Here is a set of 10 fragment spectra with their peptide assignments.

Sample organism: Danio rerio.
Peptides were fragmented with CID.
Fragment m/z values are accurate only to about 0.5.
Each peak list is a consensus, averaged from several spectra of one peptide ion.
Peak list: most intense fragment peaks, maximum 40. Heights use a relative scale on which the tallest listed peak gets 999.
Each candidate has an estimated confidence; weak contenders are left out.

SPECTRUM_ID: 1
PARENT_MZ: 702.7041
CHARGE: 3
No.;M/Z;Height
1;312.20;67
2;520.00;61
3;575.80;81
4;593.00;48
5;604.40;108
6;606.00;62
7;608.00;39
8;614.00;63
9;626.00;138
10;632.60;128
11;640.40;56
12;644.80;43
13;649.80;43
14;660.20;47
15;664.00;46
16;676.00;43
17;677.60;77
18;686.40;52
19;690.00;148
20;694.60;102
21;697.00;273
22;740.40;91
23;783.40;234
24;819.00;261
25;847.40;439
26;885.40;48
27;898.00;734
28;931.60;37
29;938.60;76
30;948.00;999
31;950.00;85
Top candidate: VLVTGASTGIGEQLAYHYAR
Confidence: 90%
Molecular formula: C94H148N26O29
Organism: Danio rerio
Peak labels: 575.80 is y9^2, 604.40 is y10^2, 783.40 is y14^2, 819.00 is y15^2, 847.40 is y16^2, 898.00 is y17^2, 312.20 is b3, 697.00 is precursor-H2O^3

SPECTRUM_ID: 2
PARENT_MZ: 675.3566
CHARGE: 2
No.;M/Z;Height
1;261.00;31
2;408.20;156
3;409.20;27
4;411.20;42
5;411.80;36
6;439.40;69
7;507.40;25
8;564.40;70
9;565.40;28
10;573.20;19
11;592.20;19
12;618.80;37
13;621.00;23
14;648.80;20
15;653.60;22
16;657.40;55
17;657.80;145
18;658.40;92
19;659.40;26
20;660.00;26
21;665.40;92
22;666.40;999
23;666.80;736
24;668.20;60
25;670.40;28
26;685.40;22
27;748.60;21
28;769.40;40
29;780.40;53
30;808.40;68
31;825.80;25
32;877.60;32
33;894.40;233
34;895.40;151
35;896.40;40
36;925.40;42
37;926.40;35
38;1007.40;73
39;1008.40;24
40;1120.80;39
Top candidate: QTLINDTGVFNK
Confidence: 99%
Molecular formula: C59H96N16O20
Peak labels: 261.00 is y2, 408.20 is y3, 507.40 is y4, 564.40 is y5, 665.40 is y6, 780.40 is y7, 894.40 is y8, 1007.40 is y9, 685.40 is b6, 668.20 is b6-NH3, 769.40 is b7-NH3, 925.40 is b9-NH3, 657.40 is a6, 666.40 is precursor-H2O^2, 409.20 is y3 isotope, 565.40 is y5 isotope, 895.40 is y8 isotope, 1008.40 is y9 isotope

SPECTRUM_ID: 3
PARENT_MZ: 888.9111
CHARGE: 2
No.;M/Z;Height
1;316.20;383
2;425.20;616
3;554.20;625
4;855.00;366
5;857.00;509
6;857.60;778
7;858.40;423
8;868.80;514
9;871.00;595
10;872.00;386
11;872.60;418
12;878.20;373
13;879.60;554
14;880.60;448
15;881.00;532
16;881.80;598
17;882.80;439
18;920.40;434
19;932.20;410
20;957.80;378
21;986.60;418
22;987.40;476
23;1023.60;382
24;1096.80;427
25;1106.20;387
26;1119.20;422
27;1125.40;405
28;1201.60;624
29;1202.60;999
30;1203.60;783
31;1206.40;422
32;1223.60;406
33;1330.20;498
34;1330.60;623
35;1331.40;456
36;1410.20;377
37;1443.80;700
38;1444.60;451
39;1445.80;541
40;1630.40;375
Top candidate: [Acetyl]-YQLESQEGFVEFMK
Confidence: 99%
Molecular formula: C81H117N17O26S
Organism: Danio rerio
Peak labels: 425.20 is y3, 554.20 is y4, 857.60 is y7, 986.60 is y8, 1201.60 is y10, 1330.60 is y11, 1443.80 is y12, 920.40 is b7, 1223.60 is b10, 316.20 is b2-H2O, 879.60 is precursor-H2O^2, 858.40 is y7 isotope, 1331.40 is y11 isotope

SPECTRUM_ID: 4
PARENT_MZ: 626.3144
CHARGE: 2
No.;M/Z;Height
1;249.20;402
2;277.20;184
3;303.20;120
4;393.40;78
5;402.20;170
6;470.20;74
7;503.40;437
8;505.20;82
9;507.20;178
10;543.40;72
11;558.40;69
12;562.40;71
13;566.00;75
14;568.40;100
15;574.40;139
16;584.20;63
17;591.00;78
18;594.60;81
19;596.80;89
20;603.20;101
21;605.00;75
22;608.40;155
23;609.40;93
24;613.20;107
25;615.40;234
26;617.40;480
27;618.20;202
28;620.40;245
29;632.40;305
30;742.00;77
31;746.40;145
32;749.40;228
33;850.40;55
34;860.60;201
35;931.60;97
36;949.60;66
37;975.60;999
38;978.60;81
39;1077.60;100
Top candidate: YIDDLETVQR
Confidence: 99%
Molecular formula: C54H86N14O20
Organism: Danio rerio
Peak labels: 303.20 is y2, 402.20 is y3, 503.40 is y4, 632.40 is y5, 860.60 is y7, 975.60 is y8, 277.20 is b2, 507.20 is b4, 620.40 is b5, 749.40 is b6, 850.40 is b7, 949.60 is b8, 1077.60 is b9, 615.40 is y5-NH3, 931.60 is b8-H2O, 249.20 is a2, 617.40 is precursor-H2O^2

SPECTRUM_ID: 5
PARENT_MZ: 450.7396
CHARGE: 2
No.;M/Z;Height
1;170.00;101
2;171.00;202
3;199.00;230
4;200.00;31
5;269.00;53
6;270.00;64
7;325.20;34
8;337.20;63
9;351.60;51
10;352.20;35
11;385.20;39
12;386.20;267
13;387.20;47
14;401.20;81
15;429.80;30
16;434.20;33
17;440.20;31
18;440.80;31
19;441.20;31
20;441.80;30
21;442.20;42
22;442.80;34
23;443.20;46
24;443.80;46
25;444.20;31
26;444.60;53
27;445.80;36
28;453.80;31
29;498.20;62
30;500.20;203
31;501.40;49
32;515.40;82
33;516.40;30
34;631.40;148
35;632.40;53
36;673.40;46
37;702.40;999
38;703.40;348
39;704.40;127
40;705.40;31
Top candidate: VVAMNPGGR
Confidence: 99%
Molecular formula: C37H65N13O11S
Peak labels: 386.20 is y4, 500.20 is y5, 631.40 is y6, 702.40 is y7, 199.00 is b2, 401.20 is b4, 515.40 is b5, 498.20 is b5-NH3, 171.00 is a2, 387.20 is y4 isotope, 501.40 is y5 isotope, 516.40 is b5 isotope, 632.40 is y6 isotope, 703.40 is y7 isotope

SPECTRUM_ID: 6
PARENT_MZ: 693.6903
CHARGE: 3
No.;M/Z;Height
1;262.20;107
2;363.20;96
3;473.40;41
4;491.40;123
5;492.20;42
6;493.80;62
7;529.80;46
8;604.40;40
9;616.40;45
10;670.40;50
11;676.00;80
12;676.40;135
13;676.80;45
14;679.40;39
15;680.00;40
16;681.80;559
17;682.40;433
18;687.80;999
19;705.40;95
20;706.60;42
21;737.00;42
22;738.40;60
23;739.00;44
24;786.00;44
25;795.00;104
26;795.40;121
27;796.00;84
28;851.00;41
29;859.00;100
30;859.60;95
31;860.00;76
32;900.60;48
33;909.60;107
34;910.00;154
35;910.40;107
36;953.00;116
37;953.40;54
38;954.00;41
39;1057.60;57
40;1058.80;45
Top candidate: SESLNKEVAVSTETLQTSR
Confidence: 90%
Molecular formula: C85H147N25O35
Peak labels: 262.20 is y2, 363.20 is y3, 491.40 is y4, 604.40 is y5, 705.40 is y6, 1057.60 is b10, 738.40 is b14^2, 795.40 is b15^2, 859.00 is b16^2, 909.60 is b17^2, 953.00 is b18^2, 786.00 is b15-H2O^2, 900.60 is b17-H2O^2, 492.20 is y4 isotope, 706.60 is y6 isotope

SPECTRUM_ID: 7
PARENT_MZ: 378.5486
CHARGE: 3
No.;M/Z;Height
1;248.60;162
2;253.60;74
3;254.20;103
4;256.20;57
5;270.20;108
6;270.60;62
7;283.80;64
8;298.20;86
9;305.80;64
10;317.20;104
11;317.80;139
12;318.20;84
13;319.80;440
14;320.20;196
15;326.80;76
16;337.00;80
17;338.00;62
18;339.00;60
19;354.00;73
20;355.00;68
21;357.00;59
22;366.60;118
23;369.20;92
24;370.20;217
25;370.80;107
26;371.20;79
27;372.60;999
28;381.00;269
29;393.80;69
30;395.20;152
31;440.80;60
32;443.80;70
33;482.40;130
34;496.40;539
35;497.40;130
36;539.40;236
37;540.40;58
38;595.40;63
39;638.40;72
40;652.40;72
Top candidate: RPDLGVTFTK
Confidence: 99%
Molecular formula: C51H84N14O15
Peak labels: 395.20 is y3, 496.40 is y4, 595.40 is y5, 298.20 is y5^2, 652.40 is y6, 326.80 is y6^2, 440.80 is y8^2, 254.20 is b2, 369.20 is b3, 482.40 is b4, 539.40 is b5, 270.20 is b5^2, 638.40 is b6, 319.80 is b6^2, 370.20 is b7^2, 443.80 is b8^2, 372.60 is precursor-H2O^3, 497.40 is y4 isotope, 540.40 is b5 isotope

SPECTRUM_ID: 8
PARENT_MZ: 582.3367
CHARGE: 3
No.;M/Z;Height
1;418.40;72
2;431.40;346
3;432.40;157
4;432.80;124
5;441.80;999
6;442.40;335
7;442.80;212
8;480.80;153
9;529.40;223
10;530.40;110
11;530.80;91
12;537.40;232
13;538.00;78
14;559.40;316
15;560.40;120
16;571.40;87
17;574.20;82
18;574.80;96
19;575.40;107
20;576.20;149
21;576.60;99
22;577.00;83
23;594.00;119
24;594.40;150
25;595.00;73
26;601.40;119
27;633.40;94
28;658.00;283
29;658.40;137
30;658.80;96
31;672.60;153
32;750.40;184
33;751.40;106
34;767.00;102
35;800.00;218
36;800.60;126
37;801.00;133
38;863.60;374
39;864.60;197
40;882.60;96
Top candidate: VIDGHDLLPLLQGQVK
Confidence: 99%
Molecular formula: C79H133N21O23
Peak labels: 431.40 is y4, 559.40 is y5, 672.60 is y6, 882.60 is y8, 441.80 is y8^2, 767.00 is y14^2, 863.60 is b8, 480.80 is b9^2, 537.40 is b10^2, 594.00 is b11^2, 658.00 is b12^2, 800.00 is b15^2, 750.40 is b7 or b14^2, 560.40 is y5 isotope, 864.60 is b8 isotope

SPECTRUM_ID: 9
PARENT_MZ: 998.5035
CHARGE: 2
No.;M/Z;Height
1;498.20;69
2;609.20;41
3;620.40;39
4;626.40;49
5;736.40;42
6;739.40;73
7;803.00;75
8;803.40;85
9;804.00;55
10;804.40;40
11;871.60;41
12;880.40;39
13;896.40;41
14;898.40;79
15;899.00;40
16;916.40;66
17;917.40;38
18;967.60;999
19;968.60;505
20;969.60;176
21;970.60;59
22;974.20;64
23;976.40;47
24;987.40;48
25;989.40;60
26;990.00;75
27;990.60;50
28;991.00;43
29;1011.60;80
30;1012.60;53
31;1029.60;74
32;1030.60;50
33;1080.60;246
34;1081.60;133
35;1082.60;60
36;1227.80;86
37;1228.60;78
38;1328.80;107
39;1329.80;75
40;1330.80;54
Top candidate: YLDFETFLPMLQHVSR
Confidence: 99%
Molecular formula: C93H138N22O25S
Peak labels: 498.20 is y4, 626.40 is y5, 739.40 is y6, 967.60 is y8, 1080.60 is y9, 1227.80 is y10, 1328.80 is y11, 803.40 is y13^2, 916.40 is b7, 1029.60 is b8, 898.40 is b7-H2O, 1011.60 is b8-H2O, 917.40 is b7 isotope, 968.60 is y8 isotope, 1012.60 is b8-H2O isotope, 1030.60 is b8 isotope, 1081.60 is y9 isotope, 1329.80 is y11 isotope

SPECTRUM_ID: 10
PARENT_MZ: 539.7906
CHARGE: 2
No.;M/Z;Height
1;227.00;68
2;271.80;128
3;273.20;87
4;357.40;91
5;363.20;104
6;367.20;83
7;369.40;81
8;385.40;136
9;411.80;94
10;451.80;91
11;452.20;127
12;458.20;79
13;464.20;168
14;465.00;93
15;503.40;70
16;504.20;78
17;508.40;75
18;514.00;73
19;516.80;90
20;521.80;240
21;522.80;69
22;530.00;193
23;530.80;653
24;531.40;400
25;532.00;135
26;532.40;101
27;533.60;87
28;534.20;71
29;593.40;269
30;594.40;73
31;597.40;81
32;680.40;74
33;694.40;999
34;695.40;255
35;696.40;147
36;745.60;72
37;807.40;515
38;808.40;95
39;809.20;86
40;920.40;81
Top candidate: TGLLTETSTR
Confidence: 99%
Molecular formula: C44H79N13O18
Peak labels: 363.20 is y3, 464.20 is y4, 593.40 is y5, 694.40 is y6, 807.40 is y7, 920.40 is y8, 385.40 is b4, 367.20 is b4-H2O, 597.40 is b6-H2O, 357.40 is a4, 458.20 is a5, 530.80 is precursor-H2O^2, 594.40 is y5 isotope, 695.40 is y6 isotope, 808.40 is y7 isotope